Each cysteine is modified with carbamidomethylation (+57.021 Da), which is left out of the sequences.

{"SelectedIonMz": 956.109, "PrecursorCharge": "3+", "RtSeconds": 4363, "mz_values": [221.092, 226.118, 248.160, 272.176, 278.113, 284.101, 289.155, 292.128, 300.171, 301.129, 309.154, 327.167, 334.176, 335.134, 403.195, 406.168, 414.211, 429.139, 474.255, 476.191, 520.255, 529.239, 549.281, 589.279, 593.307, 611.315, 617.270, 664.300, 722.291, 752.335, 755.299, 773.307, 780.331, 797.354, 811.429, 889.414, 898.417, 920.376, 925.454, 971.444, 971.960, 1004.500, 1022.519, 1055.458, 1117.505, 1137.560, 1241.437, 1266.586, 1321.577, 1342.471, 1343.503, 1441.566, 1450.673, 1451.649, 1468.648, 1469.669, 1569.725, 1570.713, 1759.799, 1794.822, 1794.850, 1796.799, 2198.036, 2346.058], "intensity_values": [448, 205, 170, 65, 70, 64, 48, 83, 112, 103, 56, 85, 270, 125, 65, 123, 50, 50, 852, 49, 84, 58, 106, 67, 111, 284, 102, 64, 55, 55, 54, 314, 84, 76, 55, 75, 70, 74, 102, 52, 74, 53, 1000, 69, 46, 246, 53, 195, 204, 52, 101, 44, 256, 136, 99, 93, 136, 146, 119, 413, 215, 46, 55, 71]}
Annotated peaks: 248.160 = y2, 474.255 = y4, 611.315 = y5, 811.429 = y7, 1022.519 = y9, 1137.560 = y10, 1266.586 = y11, 1468.648 = y12, 1569.725 = y13, 1794.822 = y15, 971.444 = y16++, 221.092 = b2, 334.176 = b3, 520.255 = b4, 797.354 = b6, 593.307 = y5-H2O, 1004.500 = y9-H2O, 1450.673 = y12-H2O, 1451.649 = y12-NH3, 889.414 = y15-NH3++, 617.270 = b5-NH3, 780.331 = b6-NH3, 1055.458 = b9-NH3, 226.118 = int(PQ), 272.176 = int(LW-CO), 278.113 = int(NY), 292.128 = int(YGA), 300.171 = int(LW), 301.129 = int(WN), 309.154 = int(PQT-H2O), 327.167 = int(PQT), 335.134 = int(NYG), 406.168 = int(NYGA), 414.211 = int(LWN), 529.239 = int(PQTW[Oxidation]), 773.307 = int(PQTW[Oxidation]ED)
Assignment: GYLWNYGAFPQTW[Oxidation]EDPNSIHPETK (90%)
Modifications: oxidation on W13
Molecular formula: C133H180N32O40
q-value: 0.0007
Organism: Sordaria macrospora

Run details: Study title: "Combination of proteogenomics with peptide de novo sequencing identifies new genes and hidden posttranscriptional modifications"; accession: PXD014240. This one is from Sordaria macrospora. Peptides were produced with trypsin as the protease.